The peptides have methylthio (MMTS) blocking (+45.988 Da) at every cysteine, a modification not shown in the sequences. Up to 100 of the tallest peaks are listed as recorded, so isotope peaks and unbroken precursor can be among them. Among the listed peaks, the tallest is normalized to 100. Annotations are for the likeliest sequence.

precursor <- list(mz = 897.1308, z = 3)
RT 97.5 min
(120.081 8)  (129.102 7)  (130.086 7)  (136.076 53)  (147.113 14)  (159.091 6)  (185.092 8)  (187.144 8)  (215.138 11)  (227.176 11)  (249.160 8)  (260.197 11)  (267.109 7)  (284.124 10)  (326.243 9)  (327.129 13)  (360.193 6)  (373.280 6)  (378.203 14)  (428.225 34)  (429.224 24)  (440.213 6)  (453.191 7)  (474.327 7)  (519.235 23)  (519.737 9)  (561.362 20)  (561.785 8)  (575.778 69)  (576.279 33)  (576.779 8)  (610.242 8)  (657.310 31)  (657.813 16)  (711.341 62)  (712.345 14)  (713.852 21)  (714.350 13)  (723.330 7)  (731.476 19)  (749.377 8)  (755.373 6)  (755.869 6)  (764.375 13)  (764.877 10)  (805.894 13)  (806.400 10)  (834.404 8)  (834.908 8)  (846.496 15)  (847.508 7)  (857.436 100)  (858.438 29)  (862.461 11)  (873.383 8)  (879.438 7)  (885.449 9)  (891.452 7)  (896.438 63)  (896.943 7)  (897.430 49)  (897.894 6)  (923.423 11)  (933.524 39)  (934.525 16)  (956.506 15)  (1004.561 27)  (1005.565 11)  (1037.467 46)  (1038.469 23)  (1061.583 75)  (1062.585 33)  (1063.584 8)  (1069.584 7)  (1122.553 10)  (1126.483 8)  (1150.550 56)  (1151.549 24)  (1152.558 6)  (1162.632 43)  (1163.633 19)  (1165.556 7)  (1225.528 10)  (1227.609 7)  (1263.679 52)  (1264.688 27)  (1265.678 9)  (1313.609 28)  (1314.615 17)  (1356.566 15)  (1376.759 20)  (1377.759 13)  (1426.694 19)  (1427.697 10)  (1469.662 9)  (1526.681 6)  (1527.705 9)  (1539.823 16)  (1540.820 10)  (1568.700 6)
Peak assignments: y1+ +K 147.113, y2+ +L 260.197, y3+ +I 373.280, y3++ 187.144, y4+ +T 474.327, y5+ +S 561.362, y8+ +DGI 846.496, y9+ +S 933.524, y10+ +A 1004.561, y11+ +G 1061.583, y12+ +T 1162.632, y13+ +T 1263.679, y14+ +L 1376.759, y15+ +Y 1539.823, b4+ 428.225, b7+ +PAD 711.341, b9+ +PD 923.423, b10+ +N 1037.467, b10++ 519.235, b11+ +I 1150.550, b11++ 575.778, b12+ +Y 1313.609, b12++ 657.310, b13+ +L 1426.694, b13++ 713.852, b14++ +T 764.375, y1-H2O+ 129.102, y1-NH3+ 130.086, b14-H2O++ 755.373, b15-H2O++ 805.894, b16-H2O++ 834.404, a11+ 1122.553, p-NH3+++ 891.452, internal-LT 215.138, internal-IL 227.176, internal-PAD 284.124, internal-PDN 327.129, internal-YLT-H2O 360.193, internal-YLT 378.203, internal-PDNI 440.213, internal-PADPDN 610.242, Y immonium 136.076, b10++ M+1 519.737, b11++ M+1 576.279, b11++ M+2 576.779, b12++ M+1 657.813, b7+ M+1 712.345, b13++ M+1 714.350, b14-H2O++ M+1 755.869, b14++ M+1 764.877, b15-H2O++ M+1 806.400, b16-H2O++ M+1 834.908, y9+ M+1 934.525, y10+ M+1 1005.565, b10+ M+1 1038.469, y11+ M+1 1062.585, y11+ M+2 1063.584, b11+ M+1 1151.549, b11+ M+2 1152.558, y12+ M+1 1163.633, y13+ M+1 1264.688, b12+ M+1 1314.615, y14+ M+1 1377.759, b13+ M+1 1427.697, y15+ M+1 1540.820
Peptide: RDGVPADPDNIYLTTGASDGISTILK (prob. 99%)
Backbone bonds with an ion: 17 of 25
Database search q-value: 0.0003
Protein: alanine transaminase (Gpt2, A0A0G2JV84)

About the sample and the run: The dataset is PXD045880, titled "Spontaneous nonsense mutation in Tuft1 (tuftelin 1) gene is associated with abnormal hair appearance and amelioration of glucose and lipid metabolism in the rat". Sample species: Rattus norvegicus. Sample details: strain: BXH6 recombinant inbred; material: liver; genotype: Tuft1 nonsense mutant. For digestion, trypsin was used. Which instrument and fragmentation? Orbitrap Exploris 480 and HCD.